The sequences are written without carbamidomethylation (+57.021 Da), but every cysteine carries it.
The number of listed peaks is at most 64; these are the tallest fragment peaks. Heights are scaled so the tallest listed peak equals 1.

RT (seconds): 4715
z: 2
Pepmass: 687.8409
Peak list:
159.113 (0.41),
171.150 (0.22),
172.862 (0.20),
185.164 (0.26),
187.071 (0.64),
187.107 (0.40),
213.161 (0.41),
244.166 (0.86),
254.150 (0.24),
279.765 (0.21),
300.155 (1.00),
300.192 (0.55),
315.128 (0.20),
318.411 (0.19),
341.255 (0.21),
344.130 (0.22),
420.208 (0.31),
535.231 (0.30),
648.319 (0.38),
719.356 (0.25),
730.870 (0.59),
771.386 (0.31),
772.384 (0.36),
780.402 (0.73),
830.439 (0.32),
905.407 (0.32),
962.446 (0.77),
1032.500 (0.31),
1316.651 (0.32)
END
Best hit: EGLIGGEAIDKTGD 99%
Mods: none
Elemental formula: C57H95N15O24
Calculated monoisotopic mass: 1373.6674 Da
Bond coverage: 7 of 13
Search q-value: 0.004
Neutral mass: 1373.667 Da
Order not fixed by the main ion series: E1-G2, G5-E7, K11-D14
Annotation: 187.071 -> b2, 300.155 -> b3, 315.128 -> int. GGEA, 420.208 -> y4, 535.231 -> y5, 648.319 -> y6, 719.356 -> y7, 962.446 -> y10

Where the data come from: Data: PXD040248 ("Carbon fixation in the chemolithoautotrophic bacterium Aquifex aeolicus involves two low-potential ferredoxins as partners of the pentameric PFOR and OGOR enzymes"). Sample from Aquifex aeolicus. The sample: strain: VF5; material: cells; medium: SME mineral medium with H2/CO2 and thiosulfate; time: late exponential phase; extract: soluble fraction. The peptides result from digestion with trypsin. Acquired on Q Exactive with HCD.